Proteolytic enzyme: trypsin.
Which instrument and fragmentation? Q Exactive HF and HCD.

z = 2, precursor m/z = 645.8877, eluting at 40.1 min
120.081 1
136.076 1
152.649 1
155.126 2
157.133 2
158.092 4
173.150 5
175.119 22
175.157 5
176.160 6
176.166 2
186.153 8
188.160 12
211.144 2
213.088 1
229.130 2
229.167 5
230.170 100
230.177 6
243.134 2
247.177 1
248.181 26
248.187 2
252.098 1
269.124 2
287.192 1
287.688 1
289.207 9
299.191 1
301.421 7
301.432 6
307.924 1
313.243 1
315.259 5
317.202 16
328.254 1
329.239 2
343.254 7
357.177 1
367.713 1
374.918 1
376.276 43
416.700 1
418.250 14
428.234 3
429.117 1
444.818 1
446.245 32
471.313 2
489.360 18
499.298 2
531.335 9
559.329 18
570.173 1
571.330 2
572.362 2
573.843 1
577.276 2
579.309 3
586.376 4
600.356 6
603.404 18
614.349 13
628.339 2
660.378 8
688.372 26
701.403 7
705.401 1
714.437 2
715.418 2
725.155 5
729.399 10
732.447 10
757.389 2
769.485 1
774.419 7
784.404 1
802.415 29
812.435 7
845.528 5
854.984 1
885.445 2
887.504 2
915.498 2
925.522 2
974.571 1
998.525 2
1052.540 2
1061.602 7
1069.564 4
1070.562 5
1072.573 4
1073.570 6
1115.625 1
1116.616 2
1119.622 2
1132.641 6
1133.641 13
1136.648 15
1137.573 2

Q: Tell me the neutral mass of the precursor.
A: 1289.761 Da, from (m/z − 1.00728) × 2.

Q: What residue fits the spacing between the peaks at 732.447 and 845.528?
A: That is a gap of 113.081, so it matches leucine or isoleucine (L/I) (residue mass 113.084).

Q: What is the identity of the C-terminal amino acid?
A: The residue is lysine (K).

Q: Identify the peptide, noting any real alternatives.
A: [TMT6plex]-SELENIK[TMT6plex]
Probability: 99%
Competing matches: nothing close

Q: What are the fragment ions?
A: 230.170 (tag ion); 376.276 (y1); 446.245 (b2); 802.415 (b5); 688.372 (b4); 489.360 (y2); 603.404 (y3); 559.329 (b3); 317.202 (b1); 418.250 (a2); 732.447 (y4); 531.335 (a3); 289.207 (a1); 660.378 (a4); 774.419 (a5); 845.528 (y5); 586.376 (y3-NH3); 428.234 (b2-H2O); 915.498 (b6); 715.418 (y4-NH3); 887.504 (a6); 714.437 (y4-H2O); 357.177 (internal LEN); 974.571 (y6); 784.404 (b5-H2O)

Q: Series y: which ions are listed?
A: y1, y2, y3, y4, y5 and y6.

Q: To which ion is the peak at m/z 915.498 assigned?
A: The peak at m/z 915.498 belongs to b6, i.e. the first 6 residues (SELENI), charge 1+.

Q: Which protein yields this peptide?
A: Sphingosine-1-phosphate lyase 1 (Sgpl1, Q8R0X7), residues 432 to 438.

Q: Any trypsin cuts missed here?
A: No missed sites.